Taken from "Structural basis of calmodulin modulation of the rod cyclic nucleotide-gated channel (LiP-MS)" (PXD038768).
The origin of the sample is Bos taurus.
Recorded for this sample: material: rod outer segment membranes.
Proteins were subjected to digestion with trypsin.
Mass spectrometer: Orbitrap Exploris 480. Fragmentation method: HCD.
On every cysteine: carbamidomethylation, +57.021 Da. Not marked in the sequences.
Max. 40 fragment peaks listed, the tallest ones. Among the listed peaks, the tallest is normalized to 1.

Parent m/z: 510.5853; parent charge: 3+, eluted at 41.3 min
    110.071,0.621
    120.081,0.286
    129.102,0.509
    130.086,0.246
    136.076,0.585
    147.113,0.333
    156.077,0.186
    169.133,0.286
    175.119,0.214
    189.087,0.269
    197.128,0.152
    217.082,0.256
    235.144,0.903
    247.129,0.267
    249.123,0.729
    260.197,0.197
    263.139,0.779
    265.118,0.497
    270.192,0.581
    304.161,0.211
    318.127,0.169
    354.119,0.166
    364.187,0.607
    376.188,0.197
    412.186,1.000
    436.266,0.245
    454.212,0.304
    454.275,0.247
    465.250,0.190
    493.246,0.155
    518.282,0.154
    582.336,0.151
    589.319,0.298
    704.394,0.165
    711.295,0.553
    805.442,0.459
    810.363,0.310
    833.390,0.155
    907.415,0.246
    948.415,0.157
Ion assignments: 147.113 y1 +K; 260.197 y2 +L; 518.282 y4 +EE; 589.319 y5 +A; 833.390 y7 +DE; 948.415 y8 +D; 270.192 b2 +RL; 454.275 b4 +PS; 582.336 b5 +Q; 129.102 y1-H2O; 130.086 y1-NH3; 175.119 b3-H2O++; 436.266 b4-H2O
Peptide call: RLPSQDDEAEELK (99%)
PTMs: none; Theoretical neutral mass: 1528.7369 Da; Backbone bonds with an ion: 8 of 12; Measured neutral mass: 1528.734 Da